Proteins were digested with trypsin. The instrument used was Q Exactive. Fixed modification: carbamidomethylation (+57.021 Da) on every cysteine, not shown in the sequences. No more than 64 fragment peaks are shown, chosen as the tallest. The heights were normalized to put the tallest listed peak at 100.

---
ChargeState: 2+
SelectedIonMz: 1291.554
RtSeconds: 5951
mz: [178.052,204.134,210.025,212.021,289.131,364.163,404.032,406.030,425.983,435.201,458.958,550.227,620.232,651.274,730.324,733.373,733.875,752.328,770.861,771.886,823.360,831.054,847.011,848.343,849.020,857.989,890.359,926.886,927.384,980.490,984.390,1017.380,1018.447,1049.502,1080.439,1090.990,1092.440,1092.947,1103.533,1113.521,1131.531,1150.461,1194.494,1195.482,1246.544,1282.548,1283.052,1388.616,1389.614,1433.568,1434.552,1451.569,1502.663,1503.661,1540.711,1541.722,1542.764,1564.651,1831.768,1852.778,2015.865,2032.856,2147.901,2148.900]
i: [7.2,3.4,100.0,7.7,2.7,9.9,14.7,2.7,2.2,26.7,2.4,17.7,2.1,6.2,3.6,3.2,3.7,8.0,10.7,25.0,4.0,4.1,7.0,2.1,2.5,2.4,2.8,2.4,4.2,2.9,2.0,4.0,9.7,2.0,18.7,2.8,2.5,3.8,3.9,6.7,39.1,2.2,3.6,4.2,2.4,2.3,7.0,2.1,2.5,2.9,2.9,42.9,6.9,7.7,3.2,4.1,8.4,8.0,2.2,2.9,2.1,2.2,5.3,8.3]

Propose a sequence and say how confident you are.
1. GLLDSEDCKLPCNPCATTN[+0.9840]ACGK 99%

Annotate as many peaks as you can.
y2: 204.134
y3: 364.163
y4: 435.201
y5: 550.227
y6: 651.274
y7: 752.328
y8: 823.360
y10: 1080.439
y11: 1194.494
y13: 1451.569
y14: 1564.651
y16: 1852.778
y16++: 926.886
y19++: 1092.440
b7: 730.324
b8: 890.359
b9: 1018.447
b10: 1131.531
b12: 1388.616
b13: 1502.663
b18: 2032.856
b19: 2147.901
y13-H2O: 1433.568
y13-NH3: 1434.552
b10-H2O: 1113.521
a10: 1103.533
precursor-H2O++: 1282.548
CK internal: 289.131
y16++ isotope: 927.384
y19++ isotope: 1092.947
b12 isotope: 1389.614
b13 isotope: 1503.661
b19 isotope: 2148.900